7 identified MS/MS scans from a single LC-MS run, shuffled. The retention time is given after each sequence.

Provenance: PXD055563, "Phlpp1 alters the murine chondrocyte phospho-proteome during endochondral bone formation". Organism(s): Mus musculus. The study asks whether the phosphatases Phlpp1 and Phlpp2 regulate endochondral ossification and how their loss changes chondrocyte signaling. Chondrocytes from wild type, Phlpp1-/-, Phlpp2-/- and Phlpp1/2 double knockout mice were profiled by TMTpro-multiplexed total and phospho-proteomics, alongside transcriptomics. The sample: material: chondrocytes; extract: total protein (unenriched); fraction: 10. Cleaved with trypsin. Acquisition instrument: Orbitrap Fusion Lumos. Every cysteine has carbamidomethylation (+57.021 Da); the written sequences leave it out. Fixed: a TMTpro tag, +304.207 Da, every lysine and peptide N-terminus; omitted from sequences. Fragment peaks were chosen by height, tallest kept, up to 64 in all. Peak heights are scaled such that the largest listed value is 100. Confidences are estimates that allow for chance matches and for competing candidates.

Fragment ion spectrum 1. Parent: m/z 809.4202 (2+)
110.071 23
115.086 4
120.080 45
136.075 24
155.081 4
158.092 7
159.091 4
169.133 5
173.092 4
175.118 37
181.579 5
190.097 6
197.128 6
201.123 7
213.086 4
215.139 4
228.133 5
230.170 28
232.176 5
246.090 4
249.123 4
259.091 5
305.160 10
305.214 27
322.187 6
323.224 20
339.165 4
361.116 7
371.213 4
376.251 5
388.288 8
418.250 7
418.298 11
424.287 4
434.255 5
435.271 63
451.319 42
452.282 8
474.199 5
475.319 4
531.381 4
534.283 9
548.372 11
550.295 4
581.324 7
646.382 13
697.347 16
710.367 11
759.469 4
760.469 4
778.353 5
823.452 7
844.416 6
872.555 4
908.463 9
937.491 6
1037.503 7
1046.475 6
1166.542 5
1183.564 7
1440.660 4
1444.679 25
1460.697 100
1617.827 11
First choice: FEELNMDLFR
Posterior probability: 99%
Interpreted peaks: 175.118 y1 +R, 322.187 y2 +F, 435.271 y3 +L, 550.295 y4 +D, 908.463 y7 +LNM, 1037.503 y8 +E, 1166.542 y9 +E, 452.282 b1 +F, 581.324 b2 +E, 710.367 b3 +E, 823.452 b4 +L, 937.491 b5 +N, 1183.564 b7 +MD, 158.092 y1-NH3, 305.160 y2-NH3, 778.353 y6-NH3, 424.287 a1, 1617.827 prec, 361.116 internal NMD, 474.199 internal LNMD, 120.080 immonium F, 305.214 tag ion
RT (min): 111.3

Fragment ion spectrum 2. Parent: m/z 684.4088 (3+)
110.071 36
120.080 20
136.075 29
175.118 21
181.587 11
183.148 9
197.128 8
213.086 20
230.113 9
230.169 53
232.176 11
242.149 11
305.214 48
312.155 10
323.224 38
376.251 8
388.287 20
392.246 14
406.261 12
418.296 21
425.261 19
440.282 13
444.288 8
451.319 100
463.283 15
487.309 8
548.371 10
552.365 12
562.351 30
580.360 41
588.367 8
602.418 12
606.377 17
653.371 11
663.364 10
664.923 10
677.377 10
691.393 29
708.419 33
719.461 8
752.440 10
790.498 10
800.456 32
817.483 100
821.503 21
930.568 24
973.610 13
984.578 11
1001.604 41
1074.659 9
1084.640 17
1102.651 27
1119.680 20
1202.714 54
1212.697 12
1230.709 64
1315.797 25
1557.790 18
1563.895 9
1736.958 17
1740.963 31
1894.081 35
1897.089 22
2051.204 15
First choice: RLQDLATQLQEK
Posterior probability: 99%
Interpreted peaks: 451.319 y1 +K, 580.360 y2 +E, 708.419 y3 +Q, 821.503 y4 +L, 817.483 b4, 930.568 b5 +L, 1001.604 b6 +A, 1102.651 b7 +T, 1230.709 b8 +Q, 562.351 y2-H2O, 691.393 y3-NH3, 800.456 b4-NH3, 984.578 b6-NH3, 1084.640 b7-H2O, 1212.697 b8-H2O, 973.610 a6, 1074.659 a7, 1202.714 a8, 2051.204 prec, 230.113 internal TQ, 242.149 internal LQ, 305.214 tag ion
Likely co-fragmented peptide: SAVDQAGGAQIVIDHLR, 3+, precursor 685.38. Ions: 175.118 y1, 425.261 y3, 463.283 b2, 653.371 y5, 677.377 b4, 752.440 y6
RT (min): 82.8

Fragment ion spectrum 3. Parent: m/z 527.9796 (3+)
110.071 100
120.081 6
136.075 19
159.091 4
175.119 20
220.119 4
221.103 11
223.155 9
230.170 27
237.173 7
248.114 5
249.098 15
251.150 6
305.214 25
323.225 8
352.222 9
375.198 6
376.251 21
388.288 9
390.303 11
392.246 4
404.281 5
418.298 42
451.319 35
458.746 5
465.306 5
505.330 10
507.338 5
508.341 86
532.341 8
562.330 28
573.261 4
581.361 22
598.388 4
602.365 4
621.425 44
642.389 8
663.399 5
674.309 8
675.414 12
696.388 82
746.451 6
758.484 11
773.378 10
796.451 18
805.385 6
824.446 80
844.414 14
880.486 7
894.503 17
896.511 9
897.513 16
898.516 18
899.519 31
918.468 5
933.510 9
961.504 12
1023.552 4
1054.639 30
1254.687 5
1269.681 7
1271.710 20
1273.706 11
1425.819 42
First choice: LYDQHLGK
Posterior probability: 99%
Interpreted peaks: 451.319 y1 +K, 508.341 y2 +G, 621.425 y3 +L, 758.484 y4 +H, 418.298 b1 +L, 581.361 b2 +Y, 696.388 b3 +D, 824.446 b4 +Q, 961.504 b5 +H, 390.303 a1, 796.451 a4, 933.510 a5, 223.155 internal HL-CO, 251.150 internal HL, 110.071 immonium H, 136.075 immonium Y, 305.214 tag ion
RT (min): 62.0

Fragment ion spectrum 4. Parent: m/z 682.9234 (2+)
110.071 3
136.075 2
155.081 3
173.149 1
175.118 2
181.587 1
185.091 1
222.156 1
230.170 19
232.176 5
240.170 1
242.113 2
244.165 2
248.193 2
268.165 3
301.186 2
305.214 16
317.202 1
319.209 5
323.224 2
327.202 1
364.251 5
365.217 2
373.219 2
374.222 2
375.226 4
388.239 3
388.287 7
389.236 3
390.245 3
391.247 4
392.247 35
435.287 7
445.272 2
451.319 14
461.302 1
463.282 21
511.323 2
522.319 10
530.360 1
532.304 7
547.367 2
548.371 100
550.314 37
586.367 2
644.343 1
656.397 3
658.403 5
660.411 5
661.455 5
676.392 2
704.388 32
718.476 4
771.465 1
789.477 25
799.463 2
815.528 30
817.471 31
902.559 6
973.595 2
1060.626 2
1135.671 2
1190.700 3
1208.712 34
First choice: SASPGLPK
Posterior probability: 99%
Interpreted peaks: 451.319 y1 +K, 548.371 y2 +P, 661.455 y3 +L, 718.476 y4 +G, 815.528 y5 +P, 902.559 y6 +S, 973.595 y7 +A, 392.247 b1 +S, 463.282 b2 +A, 550.314 b3 +S, 704.388 b5 +PG, 817.471 b6 +L, 530.360 y2-H2O, 445.272 b2-H2O, 532.304 b3-H2O, 799.463 b6-H2O, 364.251 a1, 435.287 a2, 522.319 a3, 676.392 a5, 789.477 a6, 155.081 internal PG, 185.091 internal SP, 242.113 internal SPG, 268.165 internal PGL, 365.217 internal PGLP, 305.214 tag ion
RT (min): 58.5

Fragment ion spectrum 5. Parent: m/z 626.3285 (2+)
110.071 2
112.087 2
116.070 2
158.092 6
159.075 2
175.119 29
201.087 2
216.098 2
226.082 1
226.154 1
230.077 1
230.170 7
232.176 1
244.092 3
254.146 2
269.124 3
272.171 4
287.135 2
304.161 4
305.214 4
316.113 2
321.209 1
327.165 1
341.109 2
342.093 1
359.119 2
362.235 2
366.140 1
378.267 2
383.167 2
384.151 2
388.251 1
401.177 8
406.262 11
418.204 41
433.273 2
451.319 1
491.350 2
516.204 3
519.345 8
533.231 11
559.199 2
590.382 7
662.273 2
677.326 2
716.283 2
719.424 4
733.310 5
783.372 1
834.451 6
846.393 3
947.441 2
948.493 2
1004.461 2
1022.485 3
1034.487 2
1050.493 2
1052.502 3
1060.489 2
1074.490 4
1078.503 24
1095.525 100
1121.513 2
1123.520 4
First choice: TIAEDNER
Posterior probability: 99%
Interpreted peaks: 175.119 y1 +R, 304.161 y2 +E, 418.204 y3 +N, 533.231 y4 +D, 662.273 y5 +E, 733.310 y6 +A, 846.393 y7 +I, 406.262 b1 +T, 519.345 b2 +I, 590.382 b3 +A, 719.424 b4 +E, 834.451 b5 +D, 948.493 b6 +N, 158.092 y1-NH3, 287.135 y2-NH3, 401.177 y3-NH3, 516.204 y4-NH3, 716.283 y6-NH3, 378.267 a1, 491.350 a2, 201.087 internal AE, 216.098 internal NE-CO, 226.082 internal NE-H2O, 230.077 internal DN, 244.092 internal NE, 316.113 internal AED, 341.109 internal EDN-H2O, 359.119 internal EDN, 112.087 immonium R-NH3, 305.214 tag ion
RT (min): 33.0

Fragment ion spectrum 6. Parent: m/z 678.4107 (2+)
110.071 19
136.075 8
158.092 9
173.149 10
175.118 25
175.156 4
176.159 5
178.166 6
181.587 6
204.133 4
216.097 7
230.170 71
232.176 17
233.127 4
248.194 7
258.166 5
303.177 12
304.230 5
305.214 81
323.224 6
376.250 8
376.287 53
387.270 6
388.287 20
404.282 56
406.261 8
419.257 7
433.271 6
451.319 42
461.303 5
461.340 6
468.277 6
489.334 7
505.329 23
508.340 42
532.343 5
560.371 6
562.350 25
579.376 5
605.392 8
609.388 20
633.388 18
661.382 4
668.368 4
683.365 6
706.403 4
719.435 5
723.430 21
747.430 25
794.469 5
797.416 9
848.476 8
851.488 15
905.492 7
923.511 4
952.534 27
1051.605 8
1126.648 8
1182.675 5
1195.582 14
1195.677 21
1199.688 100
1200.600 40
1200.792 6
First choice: VTGANTGK
Posterior probability: 99%
Interpreted peaks: 451.319 y1 +K, 508.340 y2 +G, 609.388 y3 +T, 723.430 y4 +N, 794.469 y5 +A, 851.488 y6 +G, 952.534 y7 +T, 404.282 b1 +V, 505.329 b2 +T, 562.350 b3 +G, 633.388 b4 +A, 747.430 b5 +N, 848.476 b6 +T, 905.492 b7 +G, 706.403 y4-NH3, 376.287 a1, 605.392 a4, 719.435 a5, 305.214 tag ion
RT (min): 42.8

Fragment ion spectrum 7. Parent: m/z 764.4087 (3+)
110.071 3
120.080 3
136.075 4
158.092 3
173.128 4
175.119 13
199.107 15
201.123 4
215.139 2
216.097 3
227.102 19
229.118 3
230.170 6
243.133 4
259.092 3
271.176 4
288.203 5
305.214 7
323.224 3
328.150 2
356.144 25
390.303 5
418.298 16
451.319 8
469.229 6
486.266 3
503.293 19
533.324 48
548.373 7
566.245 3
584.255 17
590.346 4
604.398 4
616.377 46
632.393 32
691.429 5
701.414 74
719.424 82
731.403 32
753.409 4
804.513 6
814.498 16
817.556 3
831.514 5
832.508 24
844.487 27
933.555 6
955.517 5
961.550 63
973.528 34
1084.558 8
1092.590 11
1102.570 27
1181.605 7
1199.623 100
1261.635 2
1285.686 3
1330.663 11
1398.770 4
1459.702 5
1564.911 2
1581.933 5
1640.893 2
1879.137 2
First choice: LDVSIEMPEELDISQLR
Posterior probability: 99%
Interpreted peaks: 175.119 y1 +R, 288.203 y2 +L, 503.293 y4 +SQ, 616.377 y5 +I, 731.403 y6 +D, 844.487 y7 +L, 973.528 y8 +E, 1102.570 y9 +E, 1199.623 y10 +P, 1330.663 y11 +M, 1459.702 y12 +E, 418.298 b1 +L, 533.324 b2 +D, 632.393 b3 +V, 719.424 b4 +S, 832.508 b5 +I, 961.550 b6 +E, 1092.590 b7 +M, 158.092 y1-NH3, 271.176 y2-NH3, 486.266 y4-NH3, 955.517 y8-H2O, 1084.558 y9-H2O, 1181.605 y10-H2O, 701.414 b4-H2O, 814.498 b5-H2O, 390.303 a1, 604.398 a3, 691.429 a4, 804.513 a5, 933.555 a6, 173.128 internal SI-CO, 199.107 internal PE-CO, 201.123 internal SI, 215.139 internal IE-CO, 216.097 internal SQ, 227.102 internal PE, 229.118 internal LD, 243.133 internal IE, 259.092 internal EE, 356.144 internal PEE, 469.229 internal PEEL, 584.255 internal PEELD, 305.214 tag ion
RT (min): 115.9